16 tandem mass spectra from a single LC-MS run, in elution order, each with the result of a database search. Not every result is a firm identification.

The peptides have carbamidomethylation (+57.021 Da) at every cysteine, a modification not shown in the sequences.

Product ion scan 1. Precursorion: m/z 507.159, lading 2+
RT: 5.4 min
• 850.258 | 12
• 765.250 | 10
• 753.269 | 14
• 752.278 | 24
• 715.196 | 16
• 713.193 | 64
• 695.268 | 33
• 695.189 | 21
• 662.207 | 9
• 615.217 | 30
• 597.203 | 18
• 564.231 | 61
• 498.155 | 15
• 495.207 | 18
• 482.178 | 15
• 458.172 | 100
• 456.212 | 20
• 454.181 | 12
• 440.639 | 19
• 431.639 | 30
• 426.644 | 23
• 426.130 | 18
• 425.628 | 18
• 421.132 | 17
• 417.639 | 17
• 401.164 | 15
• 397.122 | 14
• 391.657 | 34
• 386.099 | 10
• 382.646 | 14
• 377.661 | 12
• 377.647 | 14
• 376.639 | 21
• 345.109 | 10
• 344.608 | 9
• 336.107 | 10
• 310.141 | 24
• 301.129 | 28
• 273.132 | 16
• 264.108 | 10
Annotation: a2 273.132 | b2 301.129 | y7-H3PO4 2+ 376.639 | b7-H3PO4 2+ 391.657 | b6 2+ 397.122 | y4-H3PO4 421.132 | y7 2+ 425.628 | y7 2+ isotope 426.130 | b7-H2O 2+ 431.639 | b7 2+ 440.639 | p-H3PO4 2+ 458.172 | b4 495.207 | p-H2O 2+ 498.155 | b5-H3PO4 564.231 | y6-H3PO4 615.217 | b5 662.207 | y6-H2O 695.189 | b6-H3PO4 695.268 | y6 713.193 | y7-H3PO4 752.278 | y7 850.258
Best candidate: YHGHS(+79.97)MSD
Posterior probability: 98%

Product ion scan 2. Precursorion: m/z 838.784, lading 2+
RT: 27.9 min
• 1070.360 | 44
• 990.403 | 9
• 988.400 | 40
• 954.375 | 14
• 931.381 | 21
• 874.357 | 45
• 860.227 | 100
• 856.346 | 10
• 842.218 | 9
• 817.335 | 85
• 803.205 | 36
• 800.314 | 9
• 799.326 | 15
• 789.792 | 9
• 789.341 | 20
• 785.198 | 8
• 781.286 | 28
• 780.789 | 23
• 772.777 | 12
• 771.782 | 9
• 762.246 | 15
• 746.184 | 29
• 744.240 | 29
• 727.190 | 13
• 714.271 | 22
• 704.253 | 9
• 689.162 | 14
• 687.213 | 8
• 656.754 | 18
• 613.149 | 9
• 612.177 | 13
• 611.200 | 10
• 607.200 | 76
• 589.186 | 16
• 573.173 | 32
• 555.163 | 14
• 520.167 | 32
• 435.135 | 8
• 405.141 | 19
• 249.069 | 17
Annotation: y2 249.069 | b3 405.141 | y4 435.135 | b4 520.167 | b5-H2O 589.186 | b5 607.200 | y6 689.162 | b6 704.253 | y7 746.184 | y9-H3PO4 762.246 | y8-H2O 785.198 | a7 789.341 | p-H3PO4 2+ 789.792 | b7-H2O 799.326 | b7-NH3 800.314 | y8 803.205 | b7 817.335 | y9-H2O 842.218 | b8-H2O 856.346 | y9 860.227 | b8 874.357 | b9 931.381 | b10 988.400 | y11 1070.360
Best candidate: M(+15.99)QEDSPLGGGSS(+79.97)GEDD
Posterior probability: 70%
Runners-up: M(+15.99)QEDSPLGGGS(+79.97)SGEDD (prob. 30%)
Too few site-determining ions to place the modification firmly.

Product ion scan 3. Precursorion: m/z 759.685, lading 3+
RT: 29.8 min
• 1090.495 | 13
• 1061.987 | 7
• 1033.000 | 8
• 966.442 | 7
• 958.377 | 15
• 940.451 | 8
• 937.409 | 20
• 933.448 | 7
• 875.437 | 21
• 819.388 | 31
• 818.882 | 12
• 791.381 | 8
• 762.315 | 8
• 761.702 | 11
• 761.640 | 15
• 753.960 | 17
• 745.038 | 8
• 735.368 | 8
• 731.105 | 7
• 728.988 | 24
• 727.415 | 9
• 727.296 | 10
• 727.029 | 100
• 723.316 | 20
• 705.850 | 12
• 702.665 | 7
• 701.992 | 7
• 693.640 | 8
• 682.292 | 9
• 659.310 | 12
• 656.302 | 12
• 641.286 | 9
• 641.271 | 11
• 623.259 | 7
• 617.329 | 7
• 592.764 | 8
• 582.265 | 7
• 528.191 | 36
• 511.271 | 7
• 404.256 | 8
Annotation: y4 404.256 | b5 528.191 | b6-H2O 623.259 | b6 641.271 | y11 2+ 656.302 | y12 2+ 705.850 | p-H3PO4 3+ 727.029 | y7 791.381 | y14 2+ 818.882 | y15 2+ 875.437 | b16 2+ 937.409 | y8 958.377 | b9 966.442 | y18 2+ 1061.987 | y19 2+ 1090.495
Best candidate: PGEEDLPEVKPKS(+79.97)EEEGSLK
Posterior probability: 85%
Runners-up: other (prob. 15%)

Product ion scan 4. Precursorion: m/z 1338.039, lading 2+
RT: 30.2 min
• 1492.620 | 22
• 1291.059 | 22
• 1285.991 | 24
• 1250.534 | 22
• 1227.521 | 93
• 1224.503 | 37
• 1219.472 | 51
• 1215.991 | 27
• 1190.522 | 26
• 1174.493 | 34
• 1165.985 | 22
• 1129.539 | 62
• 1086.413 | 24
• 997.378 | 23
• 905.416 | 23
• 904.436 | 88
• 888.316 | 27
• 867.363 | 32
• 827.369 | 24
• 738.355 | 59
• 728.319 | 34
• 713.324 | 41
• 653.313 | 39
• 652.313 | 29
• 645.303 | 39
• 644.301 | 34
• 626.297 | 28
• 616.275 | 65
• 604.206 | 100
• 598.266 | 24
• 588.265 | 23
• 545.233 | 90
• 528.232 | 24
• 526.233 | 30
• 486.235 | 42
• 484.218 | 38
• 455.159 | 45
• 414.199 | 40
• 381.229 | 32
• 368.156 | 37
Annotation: y3 381.229 | b4 414.199 | int(PEMK) 486.235 | b5 545.233 | int(PSMVSN) 616.275 | b6-H2O 626.297 | b6 644.301 | b7-H2O 713.324 | y6 738.355 | b8-H2O 827.369 | y7-NH3 888.316 | y8-H3PO4 904.436 | y10-H3PO4 1129.539 | y21-H2O 2+ 1165.985 | y22-H3PO4 2+ 1174.493 | y10 1227.521
Best candidate: TQPSMVSNPGSCSDPQPS(+79.97)PEMKPH
Posterior probability: 90%

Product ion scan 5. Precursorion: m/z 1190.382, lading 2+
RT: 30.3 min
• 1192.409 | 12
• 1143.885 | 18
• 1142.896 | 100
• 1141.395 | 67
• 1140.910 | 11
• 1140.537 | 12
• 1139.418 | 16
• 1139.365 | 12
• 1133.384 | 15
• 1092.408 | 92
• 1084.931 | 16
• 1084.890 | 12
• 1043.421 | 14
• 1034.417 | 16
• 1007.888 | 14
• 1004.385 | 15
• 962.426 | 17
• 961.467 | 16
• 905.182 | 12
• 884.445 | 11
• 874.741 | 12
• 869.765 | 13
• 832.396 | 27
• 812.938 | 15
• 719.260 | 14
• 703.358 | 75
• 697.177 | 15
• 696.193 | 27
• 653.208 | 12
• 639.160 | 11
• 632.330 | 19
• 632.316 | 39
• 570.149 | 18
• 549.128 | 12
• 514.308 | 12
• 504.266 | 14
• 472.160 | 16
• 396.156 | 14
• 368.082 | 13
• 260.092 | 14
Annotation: b3 368.082 | b5-H3PO4 472.160 | y4 504.266 | b5 570.149 | y5 632.330 | b6-H3PO4 639.160 | b7-H3PO4 696.193 | y6 703.358 | y7 832.396 | p-H3PO4 2+ 1141.395
Best candidate: AES(+79.97)SDS(+79.97)GAES(+79.97)EEEEAQEEVK
Posterior probability: 50%
Runners-up: AESS(+79.97)DS(+79.97)GAES(+79.97)EEEEAQEEVK (prob. 30%); AES(+79.97)S(+79.97)DSGAES(+79.97)EEEEAQEEVK (prob. 5%); other (prob. 15%)
Too few site-determining ions to place the modification firmly.

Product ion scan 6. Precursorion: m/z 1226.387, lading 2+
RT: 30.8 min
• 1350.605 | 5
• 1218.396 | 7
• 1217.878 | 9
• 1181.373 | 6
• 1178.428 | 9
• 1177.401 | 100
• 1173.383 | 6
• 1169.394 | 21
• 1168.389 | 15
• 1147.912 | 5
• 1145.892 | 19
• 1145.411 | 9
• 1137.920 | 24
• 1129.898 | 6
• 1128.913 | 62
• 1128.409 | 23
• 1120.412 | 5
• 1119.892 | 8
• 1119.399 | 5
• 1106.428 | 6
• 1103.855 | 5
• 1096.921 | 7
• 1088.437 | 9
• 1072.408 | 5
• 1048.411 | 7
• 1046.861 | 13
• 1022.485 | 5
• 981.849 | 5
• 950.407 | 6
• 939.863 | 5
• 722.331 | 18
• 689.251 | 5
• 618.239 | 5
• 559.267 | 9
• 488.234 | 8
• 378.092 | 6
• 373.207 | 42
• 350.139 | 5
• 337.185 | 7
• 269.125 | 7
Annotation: y3 373.207 | b3 378.092 | y4 488.234 | y5 559.267 | y6 722.331 | p-H3PO4 2+ 1177.401 | p-NH3 2+ 1217.878
Best candidate: M(+15.99)DDDS(+79.97)YS(+79.97)HHS(+79.97)GLEYADPEK
Posterior probability: 40%
Runners-up: M(+15.99)DDDSY(+79.97)S(+79.97)HHS(+79.97)GLEYADPEK (prob. 20%); M(+15.99)DDDS(+79.97)Y(+79.97)SHHS(+79.97)GLEYADPEK (prob. 15%); M(+15.99)DDDS(+79.97)Y(+79.97)S(+79.97)HHSGLEYADPEK (prob. 5%); other (prob. 20%)
Too few site-determining ions to place the modification firmly.

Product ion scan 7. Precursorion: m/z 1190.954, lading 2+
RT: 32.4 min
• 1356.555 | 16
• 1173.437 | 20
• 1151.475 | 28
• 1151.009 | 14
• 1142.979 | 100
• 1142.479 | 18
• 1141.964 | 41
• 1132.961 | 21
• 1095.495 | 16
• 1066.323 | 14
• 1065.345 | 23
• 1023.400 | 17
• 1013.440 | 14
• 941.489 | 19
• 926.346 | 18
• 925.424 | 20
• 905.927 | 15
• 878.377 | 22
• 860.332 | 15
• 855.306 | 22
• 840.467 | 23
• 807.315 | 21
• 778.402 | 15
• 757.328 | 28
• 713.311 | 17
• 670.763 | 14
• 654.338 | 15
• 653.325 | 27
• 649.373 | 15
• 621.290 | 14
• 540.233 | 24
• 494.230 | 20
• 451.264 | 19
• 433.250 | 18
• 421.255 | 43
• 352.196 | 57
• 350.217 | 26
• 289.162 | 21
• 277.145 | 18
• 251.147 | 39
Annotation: b2 251.147 | b3 352.196 | b4-H2O 433.250 | b4 451.264 | y4 494.230 | b6 653.325 | y7-H3PO4 807.315 | y8 1065.345 | p-H3PO4 2+ 1141.964
Best candidate: LHTVSDCDTSSICEDS(+79.97)FDGR
Posterior probability: 65%
Runners-up: other (prob. 35%)

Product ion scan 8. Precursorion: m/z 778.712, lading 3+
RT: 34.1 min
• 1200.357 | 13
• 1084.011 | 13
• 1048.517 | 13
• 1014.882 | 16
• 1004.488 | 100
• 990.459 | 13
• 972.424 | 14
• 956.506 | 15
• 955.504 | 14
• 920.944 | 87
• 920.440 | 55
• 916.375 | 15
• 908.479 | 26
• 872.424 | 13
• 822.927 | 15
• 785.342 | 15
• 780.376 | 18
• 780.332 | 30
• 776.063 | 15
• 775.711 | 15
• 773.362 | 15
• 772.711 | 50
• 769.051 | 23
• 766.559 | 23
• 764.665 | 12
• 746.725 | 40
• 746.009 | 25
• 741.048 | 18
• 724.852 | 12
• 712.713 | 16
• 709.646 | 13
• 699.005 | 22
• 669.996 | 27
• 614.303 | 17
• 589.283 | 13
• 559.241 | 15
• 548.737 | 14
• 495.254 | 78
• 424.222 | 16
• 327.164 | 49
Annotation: b4 327.164 | b6 495.254 | y19 3+ 699.005 | p-H2O 3+ 772.711 | y15-H3PO4 2+ 822.927 | y16 2+ 920.440 | y16 2+ isotope 920.944 | y18-H3PO4 2+ 955.504 | y18 2+ 1004.488
Best candidate: PAASPAPPPSRPSS(+79.97)PVHVAFER
Posterior probability: 30%
Runners-up: PAASPAPPPS(+79.97)RPSSPVHVAFER (prob. 15%); PAASPAPPPSRPS(+79.97)SPVHVAFER (prob. 10%); other (prob. 45%)
Too few site-determining ions to place the modification firmly.

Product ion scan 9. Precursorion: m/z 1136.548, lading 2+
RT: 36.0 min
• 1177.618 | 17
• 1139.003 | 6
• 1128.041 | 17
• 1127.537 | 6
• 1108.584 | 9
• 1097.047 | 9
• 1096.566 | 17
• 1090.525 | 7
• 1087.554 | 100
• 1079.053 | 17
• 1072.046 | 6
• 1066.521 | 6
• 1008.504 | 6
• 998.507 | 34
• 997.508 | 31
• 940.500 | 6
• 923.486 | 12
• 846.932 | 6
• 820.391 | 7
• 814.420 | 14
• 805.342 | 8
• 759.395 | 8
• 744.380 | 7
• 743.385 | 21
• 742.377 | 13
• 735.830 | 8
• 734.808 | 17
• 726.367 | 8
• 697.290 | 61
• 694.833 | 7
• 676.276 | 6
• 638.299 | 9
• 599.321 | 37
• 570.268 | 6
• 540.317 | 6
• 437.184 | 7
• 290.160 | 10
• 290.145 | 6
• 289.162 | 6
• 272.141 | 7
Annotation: y2-NH3 272.141 | y2 289.162 | b6-H2O 570.268 | b12 2+ 638.299 | y6 742.377 | b9-NH3 923.486 | b9 940.500 | y9 997.508 | y9 isotope 998.507 | y10-H3PO4 1066.521 | p-H3PO4 2+ 1087.554 | b11 1108.584 | p-H2O 2+ 1127.537 | p-NH3 2+ 1128.041 | b12-H3PO4 1177.618
Best candidate: MQAVASPVRPAS(+79.97)PSAPLQDNR
Posterior probability: 85%
Runners-up: other (prob. 15%)

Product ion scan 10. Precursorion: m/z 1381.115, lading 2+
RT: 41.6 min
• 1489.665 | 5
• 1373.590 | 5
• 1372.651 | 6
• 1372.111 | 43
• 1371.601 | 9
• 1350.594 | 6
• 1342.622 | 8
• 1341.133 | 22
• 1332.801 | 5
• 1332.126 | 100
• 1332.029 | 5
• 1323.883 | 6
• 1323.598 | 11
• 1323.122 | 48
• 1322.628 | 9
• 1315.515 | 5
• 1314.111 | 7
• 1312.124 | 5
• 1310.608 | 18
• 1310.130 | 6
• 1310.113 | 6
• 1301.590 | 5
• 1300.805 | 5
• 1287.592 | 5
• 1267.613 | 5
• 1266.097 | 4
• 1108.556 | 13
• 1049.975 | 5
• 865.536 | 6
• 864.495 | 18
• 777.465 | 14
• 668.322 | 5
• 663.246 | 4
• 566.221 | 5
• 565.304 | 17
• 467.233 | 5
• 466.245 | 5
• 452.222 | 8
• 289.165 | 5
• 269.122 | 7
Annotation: b2-NH3 269.122 | y2 289.165 | y3 452.222 | b4-H2O 466.245 | b4-NH3 467.233 | y4 565.304 | y6 777.465 | y7 864.495 | y9 1108.556 | p-H2O 2+ 1371.601 | p-NH3 2+ 1372.111
Best candidate: ERPTPSLNNNCTTS(+79.97)EDSLVLYNR isolated at M+1
Posterior probability: 35%
Runners-up: ERPT(+79.97)PSLNNNCTTSEDSLVLYNR isolated at M+1 (prob. 25%); ERPTPS(+79.97)LNNNCTTSEDSLVLYNR isolated at M+1 (prob. 10%); ERPTPSLNNNCT(+79.97)TSEDSLVLYNR isolated at M+1 (prob. 10%); other (prob. 20%)
Too few site-determining ions to place the modification firmly.

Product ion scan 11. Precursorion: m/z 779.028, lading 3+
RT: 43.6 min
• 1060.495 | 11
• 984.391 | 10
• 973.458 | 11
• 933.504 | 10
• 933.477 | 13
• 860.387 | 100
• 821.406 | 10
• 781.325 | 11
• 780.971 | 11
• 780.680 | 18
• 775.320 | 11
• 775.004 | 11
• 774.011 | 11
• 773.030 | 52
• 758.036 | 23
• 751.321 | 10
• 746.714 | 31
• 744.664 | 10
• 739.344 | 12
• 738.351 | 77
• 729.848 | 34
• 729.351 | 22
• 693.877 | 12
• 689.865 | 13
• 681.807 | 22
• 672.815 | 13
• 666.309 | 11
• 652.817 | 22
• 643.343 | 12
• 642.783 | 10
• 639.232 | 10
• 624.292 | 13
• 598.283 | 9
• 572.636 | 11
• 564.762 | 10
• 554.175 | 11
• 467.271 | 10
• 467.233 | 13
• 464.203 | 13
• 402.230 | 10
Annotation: b9 2+ 564.762 | y11 2+ 652.817 | b11-H2O 2+ 672.815 | b11 2+ 681.807 | b12-H2O 2+ 729.351 | b12-NH3 2+ 729.848 | b12 2+ 738.351 | p-H2O 3+ 773.030 | b14-H2O 2+ 821.406 | y7 860.387 | b8-H3PO4 933.477 | y8 973.458 | y9 1060.495
Best candidate: ELTNRHS(+79.97)LPFSLPSQM(+15.99)EPR
Posterior probability: 50%
Runners-up: ELT(+79.97)NRHSLPFSLPSQM(+15.99)EPR (prob. 35%); other (prob. 15%)
Too few site-determining ions to place the modification firmly.

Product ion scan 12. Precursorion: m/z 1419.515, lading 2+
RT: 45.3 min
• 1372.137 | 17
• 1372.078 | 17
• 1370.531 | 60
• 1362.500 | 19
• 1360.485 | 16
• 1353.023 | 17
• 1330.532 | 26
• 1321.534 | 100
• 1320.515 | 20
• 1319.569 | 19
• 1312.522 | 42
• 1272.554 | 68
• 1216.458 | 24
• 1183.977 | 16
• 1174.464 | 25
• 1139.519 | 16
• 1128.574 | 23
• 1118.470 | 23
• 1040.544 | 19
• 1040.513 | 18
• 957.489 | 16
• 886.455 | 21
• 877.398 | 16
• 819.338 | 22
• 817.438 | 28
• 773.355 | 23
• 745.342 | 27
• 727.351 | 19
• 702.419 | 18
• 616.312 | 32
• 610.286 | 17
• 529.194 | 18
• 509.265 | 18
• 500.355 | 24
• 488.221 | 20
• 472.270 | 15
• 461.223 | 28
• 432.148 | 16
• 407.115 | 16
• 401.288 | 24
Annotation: y3 401.288 | b4 488.221 | y4 500.355 | b5 616.312 | y6 702.419 | b6-H2O 727.351 | b6 745.342 | y7 817.438 | y8-H3PO4 886.455 | y9-H3PO4 957.489 | b9 1118.470 | y10-NH3 1139.519 | b10-NH3 1216.458 | b11-H2O 1330.532 | p-H3PO4 2+ 1370.531
Best candidate: MENLKEEEDDDS(+79.97)S(+79.97)TAS(+79.97)DSDVLIR
Posterior probability: 55%
Runners-up: MENLKEEEDDDS(+79.97)ST(+79.97)AS(+79.97)DSDVLIR (prob. 20%); MENLKEEEDDDSS(+79.97)T(+79.97)AS(+79.97)DSDVLIR (prob. 10%); other (prob. 15%)
Too few site-determining ions to place the modification firmly.

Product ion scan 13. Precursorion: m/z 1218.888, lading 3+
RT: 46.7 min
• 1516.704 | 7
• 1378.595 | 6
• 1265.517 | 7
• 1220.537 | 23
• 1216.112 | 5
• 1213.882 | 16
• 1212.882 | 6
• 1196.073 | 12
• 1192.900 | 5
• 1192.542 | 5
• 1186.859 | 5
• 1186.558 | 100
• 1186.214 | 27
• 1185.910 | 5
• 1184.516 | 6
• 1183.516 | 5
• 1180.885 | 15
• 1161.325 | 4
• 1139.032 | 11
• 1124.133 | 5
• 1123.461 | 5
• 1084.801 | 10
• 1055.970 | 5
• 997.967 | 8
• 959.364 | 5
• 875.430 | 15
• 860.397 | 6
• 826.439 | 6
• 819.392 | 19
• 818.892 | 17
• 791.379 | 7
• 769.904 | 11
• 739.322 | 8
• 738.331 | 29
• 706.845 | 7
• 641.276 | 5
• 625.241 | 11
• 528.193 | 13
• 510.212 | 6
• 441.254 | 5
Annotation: b5 510.212 | int(PGEED) 528.193 | b6 625.241 | int(PGEEDL) 641.276 | b7 738.331 | y14-H3PO4 2+ 769.904 | y7 791.379 | y14 2+ 818.892 | y14 2+ isotope 819.392 | y15-H3PO4 2+ 826.439 | y8-H3PO4 860.397 | y15 2+ 875.430 | y20 2+ 1139.032 | y10 1183.516 | y10 isotope 1184.516 | p-H3PO4 3+ 1186.214 | y21-H2O 2+ 1186.558 | p-H2O 3+ 1212.882 | b12 1265.517 | b13 1378.595
Best candidate: PPGEEDLPGEEDLPGEEDLPEVKPKS(+79.97)EEEGSLK
Posterior probability: 65%
Runners-up: PPGEEDLPGEEDLPGEEDLPEVKPKSEEEGS(+79.97)LK (prob. 20%)
Too few site-determining ions to place the modification firmly.

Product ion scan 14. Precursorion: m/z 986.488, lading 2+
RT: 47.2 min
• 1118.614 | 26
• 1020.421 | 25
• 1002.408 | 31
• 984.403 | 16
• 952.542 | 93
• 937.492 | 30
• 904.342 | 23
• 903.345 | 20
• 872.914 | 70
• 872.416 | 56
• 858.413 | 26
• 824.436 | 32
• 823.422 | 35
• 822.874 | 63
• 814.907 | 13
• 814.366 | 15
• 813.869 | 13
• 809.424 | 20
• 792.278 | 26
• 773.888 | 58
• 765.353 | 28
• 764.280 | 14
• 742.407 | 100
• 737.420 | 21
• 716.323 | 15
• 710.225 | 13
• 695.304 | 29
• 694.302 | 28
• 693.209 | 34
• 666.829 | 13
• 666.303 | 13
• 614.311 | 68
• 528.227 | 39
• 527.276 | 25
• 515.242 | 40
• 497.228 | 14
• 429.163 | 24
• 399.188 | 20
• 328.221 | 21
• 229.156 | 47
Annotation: y2 229.156 | y3 328.221 | int(PSDV) 399.188 | b5-H2O 497.228 | b5 515.242 | int(PSDVK) 527.276 | int(PDTDV) 528.227 | b6 614.311 | int(PS(+79.97)PDTD) 693.209 | b7 742.407 | b14 2+ 765.353 | b15-H3PO4 2+ 773.888 | b15-H2O 2+ 813.869 | b15-NH3 2+ 814.366 | b15 2+ 822.874 | b16-H3PO4 2+ 823.422 | b16 2+ 872.416 | b16 2+ isotope 872.914 | p-H3PO4 2+ 937.492 | b9 952.542 | y9-H2O 1002.408 | y9 1020.421 | b11-H3PO4 1118.614
Best candidate: KSPSDVKPLPS(+79.97)PDTDVPL
Posterior probability: 85%
Runners-up: other (prob. 15%)

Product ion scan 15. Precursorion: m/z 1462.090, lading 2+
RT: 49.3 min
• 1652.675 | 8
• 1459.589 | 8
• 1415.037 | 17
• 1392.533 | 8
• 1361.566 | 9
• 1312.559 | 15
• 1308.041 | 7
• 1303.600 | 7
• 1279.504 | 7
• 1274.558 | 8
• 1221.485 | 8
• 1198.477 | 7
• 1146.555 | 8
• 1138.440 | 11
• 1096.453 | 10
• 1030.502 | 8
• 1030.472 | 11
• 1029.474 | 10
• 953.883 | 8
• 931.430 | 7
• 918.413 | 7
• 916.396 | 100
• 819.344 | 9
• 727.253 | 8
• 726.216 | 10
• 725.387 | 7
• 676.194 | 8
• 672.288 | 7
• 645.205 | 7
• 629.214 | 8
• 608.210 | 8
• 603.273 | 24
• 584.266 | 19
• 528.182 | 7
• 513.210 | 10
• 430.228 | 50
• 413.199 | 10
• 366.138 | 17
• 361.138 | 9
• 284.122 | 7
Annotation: b4 413.199 | b7 584.266 | y5 603.273 | y7 819.344 | y8 916.396 | y9 1029.474 | y9 isotope 1030.472
Best candidate: DSPLGGGSS(+79.97)GEDDPLGEEDLPSEEDSPR
Posterior probability: 30%
Runners-up: DSPLGGGS(+79.97)SGEDDPLGEEDLPSEEDSPR (prob. 25%); other (prob. 45%)
Too few site-determining ions to place the modification firmly.

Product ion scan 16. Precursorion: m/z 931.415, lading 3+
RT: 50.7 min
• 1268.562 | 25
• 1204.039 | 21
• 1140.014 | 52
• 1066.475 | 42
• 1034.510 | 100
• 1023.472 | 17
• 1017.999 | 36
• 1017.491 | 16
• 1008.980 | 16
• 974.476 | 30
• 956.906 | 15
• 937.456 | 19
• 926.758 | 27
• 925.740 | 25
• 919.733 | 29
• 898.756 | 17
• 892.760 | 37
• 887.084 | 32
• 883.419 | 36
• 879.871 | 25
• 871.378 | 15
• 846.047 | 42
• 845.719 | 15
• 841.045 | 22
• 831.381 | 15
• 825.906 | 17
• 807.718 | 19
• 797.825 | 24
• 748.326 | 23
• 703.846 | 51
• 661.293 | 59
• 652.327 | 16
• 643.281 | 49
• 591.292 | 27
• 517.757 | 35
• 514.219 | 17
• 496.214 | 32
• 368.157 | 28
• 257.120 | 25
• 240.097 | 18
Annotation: b2-NH3 240.097 | b2 257.120 | b3-H2O 368.157 | b4-H2O 496.214 | b4 514.219 | y10 2+ 517.757 | y11 2+ 591.292 | b5-H2O 643.281 | b5 661.293 | y13 2+ 703.846 | b6 748.326 | b13-NH3 2+ 797.825 | y22 3+ 846.047 | b14 2+ 879.871 | p-H3PO4 3+ 898.756 | p-NH3 3+ 925.740 | y9 937.456 | b16 2+ 956.906 | y10-NH3 1017.491 | y10 1034.510 | y19 2+ 1066.475 | y20 2+ 1140.014 | y21 2+ 1204.039 | y22 2+ 1268.562
Best candidate: QQQ(+0.98)QFSS(+79.97)LDDKPQFPGASAEFIDK
Posterior probability: 40%
Runners-up: Q(+0.98)QQQFSS(+79.97)LDDKPQFPGASAEFIDK (prob. 35%); QQQQ(+0.98)FSS(+79.97)LDDKPQFPGASAEFIDK (prob. 5%); other (prob. 20%)

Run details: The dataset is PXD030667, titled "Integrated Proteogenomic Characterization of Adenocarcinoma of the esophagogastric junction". Sampled organism(s): Homo sapiens. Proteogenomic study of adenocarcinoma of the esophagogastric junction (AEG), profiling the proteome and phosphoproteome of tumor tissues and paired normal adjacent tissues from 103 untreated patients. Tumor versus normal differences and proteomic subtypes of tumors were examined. The proteins underwent trypsin digestion. Instrument of acquisition: autoflex.